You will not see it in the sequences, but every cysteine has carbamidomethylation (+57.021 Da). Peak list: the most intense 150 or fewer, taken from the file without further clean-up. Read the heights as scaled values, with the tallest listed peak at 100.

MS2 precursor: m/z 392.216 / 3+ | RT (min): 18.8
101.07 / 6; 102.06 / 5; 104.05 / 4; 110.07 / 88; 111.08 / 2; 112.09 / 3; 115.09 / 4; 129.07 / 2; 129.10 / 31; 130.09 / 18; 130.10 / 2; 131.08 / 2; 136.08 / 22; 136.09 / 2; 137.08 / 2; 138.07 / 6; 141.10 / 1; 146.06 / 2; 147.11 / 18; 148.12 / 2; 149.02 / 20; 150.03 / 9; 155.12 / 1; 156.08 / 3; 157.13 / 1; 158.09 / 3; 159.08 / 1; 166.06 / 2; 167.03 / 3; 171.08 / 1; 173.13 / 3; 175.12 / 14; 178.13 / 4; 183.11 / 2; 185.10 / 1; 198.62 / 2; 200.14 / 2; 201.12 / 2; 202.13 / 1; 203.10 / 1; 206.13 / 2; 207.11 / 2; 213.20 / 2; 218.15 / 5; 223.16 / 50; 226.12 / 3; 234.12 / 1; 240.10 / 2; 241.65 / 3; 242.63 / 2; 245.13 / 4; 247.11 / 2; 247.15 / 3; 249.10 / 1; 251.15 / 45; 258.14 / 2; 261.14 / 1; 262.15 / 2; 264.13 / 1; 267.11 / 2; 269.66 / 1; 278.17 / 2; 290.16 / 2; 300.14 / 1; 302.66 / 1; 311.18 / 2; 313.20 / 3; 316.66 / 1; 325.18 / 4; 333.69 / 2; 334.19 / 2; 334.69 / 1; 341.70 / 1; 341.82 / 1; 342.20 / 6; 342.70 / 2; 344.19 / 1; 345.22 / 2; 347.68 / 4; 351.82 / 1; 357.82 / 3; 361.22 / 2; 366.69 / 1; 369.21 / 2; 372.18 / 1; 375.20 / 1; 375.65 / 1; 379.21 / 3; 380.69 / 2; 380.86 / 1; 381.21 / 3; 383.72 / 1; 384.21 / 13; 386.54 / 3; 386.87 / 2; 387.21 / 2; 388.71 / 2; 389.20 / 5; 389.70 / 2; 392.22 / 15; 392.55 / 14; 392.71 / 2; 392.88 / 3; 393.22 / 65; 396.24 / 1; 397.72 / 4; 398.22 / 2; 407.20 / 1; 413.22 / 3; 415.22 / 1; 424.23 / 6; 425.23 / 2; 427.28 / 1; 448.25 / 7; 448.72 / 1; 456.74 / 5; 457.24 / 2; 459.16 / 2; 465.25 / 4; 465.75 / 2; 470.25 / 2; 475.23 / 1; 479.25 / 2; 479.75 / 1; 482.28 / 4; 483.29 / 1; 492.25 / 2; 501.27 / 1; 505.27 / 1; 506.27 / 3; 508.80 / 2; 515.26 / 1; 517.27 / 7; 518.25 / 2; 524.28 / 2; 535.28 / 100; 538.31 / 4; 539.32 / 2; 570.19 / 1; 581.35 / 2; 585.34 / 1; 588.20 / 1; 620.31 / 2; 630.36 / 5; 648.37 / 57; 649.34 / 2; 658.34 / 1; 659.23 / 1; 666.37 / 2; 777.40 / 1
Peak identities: 129.10 (y1-H2O); 136.08 (imm. Y); 130.09 (y1-NH3); 147.11 (y1); 392.22 (p+++); 392.55 (p+++ isotope); 101.07 (imm. Q); 389.20 (b6-NH3++); 218.15 (y2); 397.72 (b6++); 538.31 (b4); 325.18 (b5-NH3++); 392.88 (p+++ 2nd isotope); 386.54 (p-NH3+++); 381.21 (y3); 112.09 (imm. R-NH3); 313.20 (b2); 137.08 (imm. Y isotope); 492.25 (y4-NH3); 333.69 (b5++); 398.22 (b6++ isotope); 649.34 (b5-NH3); 201.12 (y2-NH3); 479.25 (b7++); 389.70 (b6-NH3++ isotope); 666.37 (b5); 334.19 (b5++ isotope); 387.21 (p-NH3+++ 2nd isotope); 386.87 (p-NH3+++ isotope); 620.31 (y5-NH3); 470.25 (b7-H2O++); 388.71 (b6-H2O++); 200.14 (y2-H2O); 148.12 (y1 isotope); 130.10 (y1-H2O isotope); 185.10 (b1); 334.69 (b5++ 2nd isotope); 261.14 (b4-NH3++); 479.75 (b7++ isotope); 269.66 (b4++); 777.40 (b6-NH3)
Peptide call: [Formyl]-RKPQQQYAK, probability 35% or RK[Formyl]PQQQYAK, probability 20%
Positional isomers that this scan does not fully resolve.
Measured neutral mass: 1173.626 Da

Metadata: The origin of the sample is Mus musculus. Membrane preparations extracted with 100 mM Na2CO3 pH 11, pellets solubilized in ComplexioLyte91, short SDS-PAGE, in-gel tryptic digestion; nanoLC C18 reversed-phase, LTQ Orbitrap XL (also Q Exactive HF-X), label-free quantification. Recorded for this sample: genotype: wild type; material: heart; extract: integral membrane fraction (carbonate-extracted); time: adult. Digestion: trypsin.